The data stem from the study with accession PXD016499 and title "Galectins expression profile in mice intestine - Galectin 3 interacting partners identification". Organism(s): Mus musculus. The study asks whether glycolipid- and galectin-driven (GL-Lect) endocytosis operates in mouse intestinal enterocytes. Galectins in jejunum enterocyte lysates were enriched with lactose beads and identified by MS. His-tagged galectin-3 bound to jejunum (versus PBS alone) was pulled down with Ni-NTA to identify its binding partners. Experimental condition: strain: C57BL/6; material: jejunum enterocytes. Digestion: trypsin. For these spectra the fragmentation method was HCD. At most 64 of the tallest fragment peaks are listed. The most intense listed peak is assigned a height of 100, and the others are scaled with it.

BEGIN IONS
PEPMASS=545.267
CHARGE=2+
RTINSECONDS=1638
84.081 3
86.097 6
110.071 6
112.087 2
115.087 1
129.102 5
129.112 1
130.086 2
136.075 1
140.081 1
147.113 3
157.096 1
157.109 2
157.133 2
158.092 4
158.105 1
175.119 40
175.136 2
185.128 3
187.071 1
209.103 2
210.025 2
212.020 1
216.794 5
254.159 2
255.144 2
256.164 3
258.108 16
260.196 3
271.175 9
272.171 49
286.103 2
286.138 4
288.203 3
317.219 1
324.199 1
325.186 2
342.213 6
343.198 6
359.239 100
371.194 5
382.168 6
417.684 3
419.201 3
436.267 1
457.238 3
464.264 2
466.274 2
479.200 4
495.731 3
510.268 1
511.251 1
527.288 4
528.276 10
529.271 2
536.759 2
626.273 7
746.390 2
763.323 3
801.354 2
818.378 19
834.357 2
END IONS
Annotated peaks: 175.119 -> y1 +R, 479.200 -> y4 +GSC(+57.02), 626.273 -> y5 +F, 763.323 -> y6 +H, 382.168 -> y6^2, 834.357 -> y7 +A, 417.684 -> y7^2, 495.731 -> y9^2 +GV, 157.096 -> b2 +VG, 256.164 -> b3 +V, 464.264 -> b5 +AH, 157.109 -> y1-H2O, 158.092 -> y1-NH3, 129.102 -> a2, 436.267 -> a5, 536.759 -> precursor-NH3^2, 110.071 -> immonium H, 112.087 -> immonium R-NH3, 129.112 -> immonium R
Putative IDs:
1. VGVAHFGSC(+57.02)R | confident
Mods: carbamidomethylation on C9
Formula: C46H72N16O13S
Intensity explained: 24%
Backbone bonds with an ion: 7 of 9
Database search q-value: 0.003
Species: Mus musculus
Precursor neutral mass: 1088.519 Da
Order not shown by the fragments: G7-C9